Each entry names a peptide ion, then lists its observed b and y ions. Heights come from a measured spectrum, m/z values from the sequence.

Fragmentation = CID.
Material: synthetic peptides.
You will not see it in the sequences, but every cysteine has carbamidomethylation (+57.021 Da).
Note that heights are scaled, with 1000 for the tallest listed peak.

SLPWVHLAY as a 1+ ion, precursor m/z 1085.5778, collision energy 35
[366.202, 4](y3) [484.255, 12](b4) [503.261, 253](y4) [583.324, 35](b5) [602.330, 77](y5) [720.383, 257](b6) [788.409, 31](y6) [833.467, 919](b7) [885.462, 641](y7) [904.504, 1000](b8)
[998.546, 10](y8)

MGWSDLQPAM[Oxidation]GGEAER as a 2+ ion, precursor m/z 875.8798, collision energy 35
[304.162, 2](y2) [375.149, 24](b3) [375.199, 24](y3) [418.682, 3](y8++) [462.181, 12](b4) [467.208, 1](y9++) [504.241, 14](y4) [531.238, 9](y10++) [561.263, 14](y5) [577.208, 52](b5)
[618.284, 86](y6) [645.293, 13](y12++) [690.292, 83](b6) [765.320, 46](y7) [781.849, 42](y14++) [810.360, 12](y15++) [818.350, 382](b7) [836.357, 118](y8) [915.403, 19](b8) [933.409, 1000](y9)
[986.440, 25](b9) [1061.468, 182](y10) [1133.475, 43](b10) [1174.552, 68](y11) [1190.497, 8](b11) [1247.518, 8](b12) [1289.579, 47](y12) [1376.561, 52](b13) [1376.611, 52](y13) [1447.598, 8](b14)
[1562.690, 1](y14) [1576.641, 27](b15) [1619.712, 1](y15)

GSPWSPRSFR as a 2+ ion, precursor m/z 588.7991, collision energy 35
[175.119, 73](y1) [242.114, 25](b3) [322.187, 36](y2) [331.690, 72](y5++) [375.206, 103](y6++) [409.219, 116](y3) [428.193, 30](b4) [428.209, 30](b8++) [468.246, 24](y7++) [501.743, 25](b9++)
[515.225, 51](b5) [516.772, 1000](y8++) [560.288, 99](y9++) [565.320, 139](y4) [612.278, 2](b6) [662.373, 134](y5) [749.405, 101](y6) [768.379, 75](b7) [855.411, 27](b8) [935.485, 35](y7)
[1002.479, 229](b9) [1032.537, 15](y8)

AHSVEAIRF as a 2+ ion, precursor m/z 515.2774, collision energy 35
[166.086, 20](y1) [198.106, 1](b4++) [209.103, 212](b2) [296.135, 42](b3) [298.145, 1](b6++) [318.179, 1](y5++) [322.187, 32](y2) [354.687, 2](b7++) [367.713, 13](y6++) [395.204, 12](b4)
[411.229, 1](y7++) [432.738, 255](b8++) [435.271, 18](y3) [479.759, 81](y8++) [506.309, 1000](y4) [524.246, 9](b5) [595.283, 15](b6) [635.351, 78](y5) [708.367, 18](b7) [734.420, 120](y6)
[821.452, 361](y7) [864.469, 17](b8) [958.510, 1](y8)

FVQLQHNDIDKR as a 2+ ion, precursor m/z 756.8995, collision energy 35
[247.144, 118](b2) [303.214, 750](y2) [375.203, 326](b3) [377.206, 20](b6++) [380.701, 49](y6++) [418.241, 175](y3) [434.227, 38](b7++) [449.230, 60](y7++) [488.287, 108](b4) [513.260, 140](y8++)
[531.325, 420](y4) [548.283, 46](b9++) [569.802, 234](y9++) [605.796, 69](b10++) [616.345, 161](b5) [633.831, 386](y10++) [646.352, 224](y5) [683.365, 184](y11++) [867.447, 151](b7) [897.454, 1000](y7)
[982.474, 392](b8) [1025.512, 377](y8) [1095.558, 105](b9) [1138.596, 269](y9) [1210.585, 750](b10) [1266.655, 67](y10) [1338.680, 250](b11) [1365.723, 36](y11)

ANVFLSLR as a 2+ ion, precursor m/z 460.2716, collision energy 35
[175.119, 24](y1) [186.087, 417](b2) [244.663, 1](y4++) [285.156, 420](b3) [288.203, 71](y2) [318.197, 5](y5++) [367.732, 74](y6++) [375.235, 378](y3) [424.753, 36](y7++) [432.224, 151](b4)
[488.319, 622](y4) [545.308, 166](b5) [632.340, 33](b6) [635.388, 1000](y5) [734.456, 438](y6) [745.424, 14](b7) [848.499, 4](y7)

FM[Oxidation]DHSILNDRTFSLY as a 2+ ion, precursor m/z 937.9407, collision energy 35
[295.111, 17](b2) [295.165, 17](y2) [382.197, 7](y3) [410.138, 32](b3) [451.224, 11](y7++) [508.246, 9](y8++) [529.266, 17](y4) [545.237, 9](b9++) [547.197, 86](b4) [621.330, 18](y10++)
[623.288, 23](b10++) [630.313, 19](y5) [634.229, 114](b5) [664.846, 28](y11++) [673.812, 56](b11++) [733.375, 384](y12++) [747.313, 469](b6) [747.346, 469](b12++) [786.414, 376](y6) [790.862, 579](b13++)
[790.889, 579](y13++) [847.404, 1000](b14++) [860.397, 171](b7) [864.406, 134](y14++) [901.441, 227](y7) [974.440, 65](b8) [1015.484, 379](y8) [1089.467, 232](b9) [1128.568, 526](y9) [1241.652, 240](y10)
[1245.568, 36](b10) [1328.684, 323](y11) [1346.616, 31](b11) [1465.743, 83](y12) [1493.684, 21](b12) [1580.716, 83](b13) [1580.770, 83](y13) [1693.800, 5](b14) [1727.806, 2](y14)

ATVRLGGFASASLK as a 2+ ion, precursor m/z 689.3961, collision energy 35
[260.197, 207](y2) [272.160, 44](b3) [328.198, 10](b7++) [347.229, 307](y3) [362.205, 6](y7++) [401.732, 46](b8++) [418.266, 168](y4) [419.227, 42](y9++) [428.262, 269](b4) [437.251, 63](b9++)
[480.767, 167](b10++) [505.298, 259](y5) [516.285, 101](b11++) [541.346, 322](b5) [553.819, 128](y11++) [559.801, 148](b12++) [576.335, 266](y6) [598.367, 193](b6) [616.343, 53](b13++) [655.389, 120](b7)
[723.404, 73](y7) [780.425, 172](y8) [802.457, 320](b8) [837.446, 393](y9) [873.494, 649](b9) [950.531, 305](y10) [960.526, 377](b10) [1031.563, 639](b11) [1106.632, 27](y11) [1118.595, 925](b12)
[1205.700, 30](y12) [1231.679, 1000](b13)

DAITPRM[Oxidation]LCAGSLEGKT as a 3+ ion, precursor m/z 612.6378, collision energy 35
[187.071, 30](b2) [248.160, 6](y2) [274.158, 5](y5++) [300.155, 104](b3) [305.182, 17](y3) [327.682, 1](b6++) [346.185, 7](y7++) [401.200, 94](b7++) [401.203, 94](b4) [434.225, 19](y4)
[461.719, 39](y9++) [498.256, 61](b5) [518.261, 21](y10++) [537.757, 42](b9++) [547.309, 55](y5) [573.276, 147](b10++) [591.778, 93](y11++) [601.786, 56](b11++) [634.341, 19](y6) [645.302, 54](b12++)
[654.357, 26](b6) [669.829, 29](y12++) [691.362, 44](y7) [701.844, 183](b13++) [718.355, 529](y13++) [762.399, 52](y8) [766.366, 100](b14++) [768.879, 1000](y14++) [794.877, 62](b15++) [801.392, 18](b7)
[825.421, 300](y15++) [858.924, 382](b16++) [914.476, 12](b8) [922.430, 21](y9) [1035.514, 1](y10) [1074.507, 2](b9) [1145.544, 2](b10) [1202.566, 1](b11) [1289.598, 2](b12) [1402.682, 2](b13)
[1531.724, 1](b14) [1588.746, 1](b15)

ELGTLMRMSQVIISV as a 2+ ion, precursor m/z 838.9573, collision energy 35
[243.134, 3](b2) [300.155, 3](b3) [318.202, 54](y3) [401.203, 17](b4) [401.218, 17](b7++) [431.286, 59](y4) [510.254, 7](b9++) [514.287, 5](b5) [516.797, 3](y9++) [530.355, 42](y5)
[574.284, 44](b10++) [623.818, 472](b11++) [638.859, 11](y11++) [645.328, 28](b6) [658.413, 65](y6) [680.360, 1000](b12++) [689.383, 28](y12++) [717.894, 30](y13++) [736.902, 889](b13++) [745.445, 21](y7)
[780.418, 543](b14++) [801.429, 69](b7) [876.486, 9](y8) [932.469, 28](b8) [1019.501, 34](b9) [1032.587, 8](y9) [1147.560, 84](b10) [1163.628, 13](y10) [1246.628, 169](b11) [1276.712, 5](y11)
[1359.712, 217](b12) [1377.759, 3](y12) [1434.781, 5](y13) [1472.796, 8](b13)

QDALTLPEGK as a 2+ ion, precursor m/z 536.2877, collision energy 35
[204.134, 68](y2) [244.093, 86](b2) [272.160, 29](y5++) [315.130, 151](b3) [333.177, 32](y3) [379.226, 25](y7++) [414.745, 18](y8++) [428.214, 148](b4) [430.230, 1000](y4) [472.258, 50](y9++)
[529.262, 34](b5) [543.314, 282](y5) [642.346, 82](b6) [644.361, 695](y6) [739.398, 16](b7) [757.445, 203](y7) [828.483, 213](y8) [868.441, 34](b8) [925.463, 30](b9) [943.509, 27](y9)

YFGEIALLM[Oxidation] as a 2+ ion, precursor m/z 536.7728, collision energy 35
[166.053, 317](y1) [279.137, 682](y2) [311.139, 72](b2) [368.160, 26](b3) [392.221, 518](y3) [463.258, 985](y4) [497.203, 263](b4) [576.343, 299](y5) [610.287, 1000](b5) [681.324, 740](b6)
[762.407, 86](y7) [794.408, 865](b7) [907.492, 688](b8) [909.475, 15](y8)

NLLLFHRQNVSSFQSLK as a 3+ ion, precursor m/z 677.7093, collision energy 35
[228.134, 55](b2) [238.147, 2](y4++) [260.197, 31](y2) [341.218, 229](b3) [347.229, 32](y3) [355.198, 6](y6++) [398.714, 19](y7++) [448.248, 25](y8++) [454.302, 73](b4) [475.287, 35](y4)
[505.269, 29](y9++) [568.820, 98](b9++) [569.299, 113](y10++) [601.371, 70](b5) [618.354, 280](b10++) [622.356, 198](y5) [647.349, 416](y11++) [705.386, 50](b12++) [709.388, 45](y6) [715.879, 310](y12++)
[738.430, 96](b6) [778.920, 29](b13++) [789.413, 1000](y13++) [796.420, 264](y7) [842.950, 69](b14++) [886.466, 103](b15++) [894.531, 103](b7) [895.488, 146](y8) [943.008, 57](b16++) [959.039, 12](y16++)
[1009.531, 44](y9) [1022.589, 7](b8) [1136.632, 5](b9) [1137.590, 31](y10) [1293.691, 4](y11) [1322.733, 1](b11)

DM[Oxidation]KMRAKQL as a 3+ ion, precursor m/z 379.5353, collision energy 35
[132.102, 35](y1) [194.631, 1](y3++) [196.086, 3](b3++) [230.150, 1](y4++) [260.160, 15](y2) [263.070, 31](b2) [308.200, 28](y5++) [339.657, 14](b5++) [373.721, 1000](y6++) [375.175, 4](b6++)
[388.255, 2](y3) [391.165, 9](b3) [437.768, 376](y7++) [439.223, 155](b7++) [459.293, 13](y4) [503.252, 119](b8++) [511.286, 26](y8++) [522.205, 1](b4) [615.394, 9](y5) [678.306, 2](b5)
[746.434, 2](y6) [749.343, 2](b6) [877.438, 8](b7)